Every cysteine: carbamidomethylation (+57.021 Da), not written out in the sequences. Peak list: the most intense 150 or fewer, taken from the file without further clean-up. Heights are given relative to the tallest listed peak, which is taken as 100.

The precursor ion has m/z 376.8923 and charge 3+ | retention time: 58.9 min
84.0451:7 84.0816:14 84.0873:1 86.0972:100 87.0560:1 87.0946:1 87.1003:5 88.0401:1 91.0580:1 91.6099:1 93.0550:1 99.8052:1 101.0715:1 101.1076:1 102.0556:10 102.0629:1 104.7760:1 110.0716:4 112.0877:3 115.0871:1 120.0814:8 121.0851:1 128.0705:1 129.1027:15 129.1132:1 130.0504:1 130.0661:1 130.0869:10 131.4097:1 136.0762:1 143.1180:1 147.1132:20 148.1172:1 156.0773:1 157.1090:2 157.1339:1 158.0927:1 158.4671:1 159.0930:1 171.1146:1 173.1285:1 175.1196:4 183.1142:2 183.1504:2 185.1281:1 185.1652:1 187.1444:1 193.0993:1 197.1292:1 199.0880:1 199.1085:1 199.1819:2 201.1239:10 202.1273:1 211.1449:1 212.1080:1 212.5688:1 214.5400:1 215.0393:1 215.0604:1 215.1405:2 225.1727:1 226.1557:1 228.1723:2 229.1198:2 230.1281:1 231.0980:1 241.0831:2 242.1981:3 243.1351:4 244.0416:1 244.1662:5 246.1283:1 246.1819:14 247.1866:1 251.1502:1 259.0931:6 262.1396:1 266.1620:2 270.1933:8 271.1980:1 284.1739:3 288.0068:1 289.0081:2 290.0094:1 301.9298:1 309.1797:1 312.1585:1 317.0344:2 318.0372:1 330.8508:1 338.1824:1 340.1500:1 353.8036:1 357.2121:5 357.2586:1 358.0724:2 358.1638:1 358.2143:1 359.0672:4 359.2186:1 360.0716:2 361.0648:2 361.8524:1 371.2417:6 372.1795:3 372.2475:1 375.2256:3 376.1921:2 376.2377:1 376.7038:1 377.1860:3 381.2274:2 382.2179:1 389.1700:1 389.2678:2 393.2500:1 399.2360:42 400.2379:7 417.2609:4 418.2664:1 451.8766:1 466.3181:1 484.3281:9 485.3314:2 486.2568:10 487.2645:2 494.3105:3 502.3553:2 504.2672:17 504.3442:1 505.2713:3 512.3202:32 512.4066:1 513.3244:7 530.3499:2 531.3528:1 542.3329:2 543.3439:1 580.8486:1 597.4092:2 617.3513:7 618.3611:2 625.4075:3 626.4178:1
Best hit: RIELLEEVK
How sure: 99%
Also possible: none in contention
Modified residues: none; Formula: C50H89N13O16; Precursor error: +0.0 ppm; Explained intensity: 76%; Bond coverage: 7 of 8; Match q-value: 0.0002; Species: Homo sapiens; Residues whose order the peaks leave open: R1-I2
Annotation: 84.0451: imm. E-H2O, 84.0816: imm. K-NH3, 86.0972: imm. L/I, 87.1003: imm. L/I M+1, 101.1076: imm. K, 102.0556: imm. E, 112.0877: imm. R-NH3, 129.1027: y(1)-H2O, 129.1132: a(1), 130.0869: y(1)-NH3, 147.1132: y(1), 148.1172: y(1) M+1, 201.1239: internal EV-CO, 202.1273: internal EV-CO M+1, 215.1405: internal IE-CO, 228.1723: y(2)-H2O, 229.1198: internal EV, 231.0980: internal EE-CO, 241.0831: internal EE-H2O, 242.1981: a(2), 243.1351: internal IE, 246.1819: y(2), 247.1866: y(2) M+1, 259.0931: internal EE, 270.1933: b(2), 271.1980: b(2) M+1, 309.1797: y(5)++, 340.1500: internal EEV-H2O, 357.2121: y(3)-H2O, 358.1638: internal EEV, 371.2417: a(3), 372.1795: internal LEE, 372.2475: a(3) M+1, 375.2256: y(3), 381.2274: b(3)-H2O, 399.2360: b(3), 400.2379: b(3) M+1, 484.3281: a(4), 485.3314: a(4) M+1, 486.2568: y(4)-H2O, 487.2645: y(4)-H2O M+1, 494.3105: b(4)-H2O, 504.2672: y(4), 505.2713: y(4) M+1, 512.3202: b(4), 513.3244: b(4) M+1, 597.4092: a(5), 617.3513: y(5), 625.4075: b(5)

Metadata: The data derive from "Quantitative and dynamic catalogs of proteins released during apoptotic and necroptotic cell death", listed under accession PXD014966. The origin of the sample is Homo sapiens. Sample details: time: 7 h; method: label-free. Proteolysis was carried out with trypsin. The technique used to fragment the peptides was HCD.